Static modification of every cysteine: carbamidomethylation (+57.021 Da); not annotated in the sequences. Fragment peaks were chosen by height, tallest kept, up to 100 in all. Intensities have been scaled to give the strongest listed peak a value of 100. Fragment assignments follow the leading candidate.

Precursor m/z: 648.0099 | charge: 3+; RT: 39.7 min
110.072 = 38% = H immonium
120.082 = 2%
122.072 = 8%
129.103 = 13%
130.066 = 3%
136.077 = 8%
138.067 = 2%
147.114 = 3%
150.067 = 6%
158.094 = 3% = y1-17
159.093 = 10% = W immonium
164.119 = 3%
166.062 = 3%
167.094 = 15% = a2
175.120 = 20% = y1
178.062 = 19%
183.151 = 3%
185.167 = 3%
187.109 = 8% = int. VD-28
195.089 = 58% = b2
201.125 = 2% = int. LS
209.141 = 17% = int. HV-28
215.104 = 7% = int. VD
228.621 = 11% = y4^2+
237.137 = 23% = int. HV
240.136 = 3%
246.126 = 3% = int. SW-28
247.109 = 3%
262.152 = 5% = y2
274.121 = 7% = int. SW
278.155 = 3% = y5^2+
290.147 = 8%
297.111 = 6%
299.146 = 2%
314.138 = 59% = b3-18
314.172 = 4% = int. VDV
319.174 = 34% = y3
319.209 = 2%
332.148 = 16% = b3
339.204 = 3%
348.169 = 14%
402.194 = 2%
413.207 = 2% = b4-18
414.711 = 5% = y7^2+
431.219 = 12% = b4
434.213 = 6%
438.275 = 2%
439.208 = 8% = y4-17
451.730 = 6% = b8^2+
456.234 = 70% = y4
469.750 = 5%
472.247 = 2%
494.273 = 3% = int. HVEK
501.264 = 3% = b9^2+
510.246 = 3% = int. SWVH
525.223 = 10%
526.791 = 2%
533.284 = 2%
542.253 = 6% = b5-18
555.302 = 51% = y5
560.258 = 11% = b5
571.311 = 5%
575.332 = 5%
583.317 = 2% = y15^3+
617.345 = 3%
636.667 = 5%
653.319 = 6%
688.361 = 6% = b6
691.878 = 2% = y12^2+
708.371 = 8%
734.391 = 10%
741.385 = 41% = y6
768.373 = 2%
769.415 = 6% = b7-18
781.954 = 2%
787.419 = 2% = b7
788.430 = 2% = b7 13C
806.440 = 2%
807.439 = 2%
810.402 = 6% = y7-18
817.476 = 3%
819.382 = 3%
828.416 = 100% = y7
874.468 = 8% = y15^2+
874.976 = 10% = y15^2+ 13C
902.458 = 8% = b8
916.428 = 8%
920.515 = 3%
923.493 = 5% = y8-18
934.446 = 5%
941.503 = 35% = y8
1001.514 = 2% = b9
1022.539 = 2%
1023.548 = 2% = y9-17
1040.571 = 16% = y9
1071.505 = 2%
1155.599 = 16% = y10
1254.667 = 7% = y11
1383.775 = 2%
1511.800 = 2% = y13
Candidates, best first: {"GHHVEKVDVLSWVHGSR": "99%"}
Molecular formula: C86H132N28O24
Error: +5.6 ppm
Explained intensity: 78%
Backbone bonds with an ion: 15 of 16
Organism: Homo sapiens

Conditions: The origin of the sample is Homo sapiens. Enzyme used for proteolysis: trypsin. Fragmentation by HCD.